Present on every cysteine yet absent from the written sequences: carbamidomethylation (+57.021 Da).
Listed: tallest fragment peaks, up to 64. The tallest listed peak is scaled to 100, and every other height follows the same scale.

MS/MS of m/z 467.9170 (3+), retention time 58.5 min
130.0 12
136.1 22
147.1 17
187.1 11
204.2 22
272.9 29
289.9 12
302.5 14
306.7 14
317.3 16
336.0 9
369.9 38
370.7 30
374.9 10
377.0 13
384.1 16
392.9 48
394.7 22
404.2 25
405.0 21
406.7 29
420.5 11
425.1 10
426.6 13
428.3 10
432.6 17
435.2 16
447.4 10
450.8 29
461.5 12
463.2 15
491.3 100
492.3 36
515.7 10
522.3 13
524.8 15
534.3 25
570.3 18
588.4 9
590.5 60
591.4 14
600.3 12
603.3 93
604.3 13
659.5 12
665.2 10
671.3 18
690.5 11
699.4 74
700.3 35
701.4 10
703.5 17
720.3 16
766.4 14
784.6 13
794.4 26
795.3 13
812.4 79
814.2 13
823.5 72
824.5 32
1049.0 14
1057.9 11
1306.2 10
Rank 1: FVHDAEIVSSLGK - very strong, 99%
Elemental formula: C63H100N16O20 | Precursor error: -0.6 ppm | Explained intensity: 42% | Bonds covered: 8 of 12 | From protein: Notchless protein homolog 1 (NLE1, Q9NVX2) | Organism: Homo sapiens | Specificity: one end was not made by the enzyme | Order not fixed by the main ion series: F1-A5
Explained peaks: y5 = 491.3, b7 = 812.4, b6 = 699.4, y6 = 590.5, y5 13C = 492.3, b6 13C = 700.3, b7^2 = 406.7, b7-H2O = 794.4, b10-H2O^2 = 534.3, y4 = 404.2, y2 = 204.2, b5 = 570.3, y1 = 147.1, y7 = 703.5, y3 = 317.3, y6 13C = 591.4, b7-H2O 13C = 795.3, b11^2 = 600.3, b8-H2O^2 = 447.4

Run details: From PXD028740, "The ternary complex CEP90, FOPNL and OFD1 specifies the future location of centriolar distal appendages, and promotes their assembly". The analysed material came from Homo sapiens. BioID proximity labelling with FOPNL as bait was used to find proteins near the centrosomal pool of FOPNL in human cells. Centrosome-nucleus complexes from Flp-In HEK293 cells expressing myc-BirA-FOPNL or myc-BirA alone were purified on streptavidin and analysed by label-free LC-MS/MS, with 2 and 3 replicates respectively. Recorded for this sample: strain: HEK293 Flp-In T-REx; material: centrosome-nucleus complexes; extract: streptavidin pull-down (BioID). The protease here was trypsin. Spectra were acquired by CID fragmentation; the instrument was Orbitrap Fusion. Expect fragment mass errors of up to 0.5 m/z.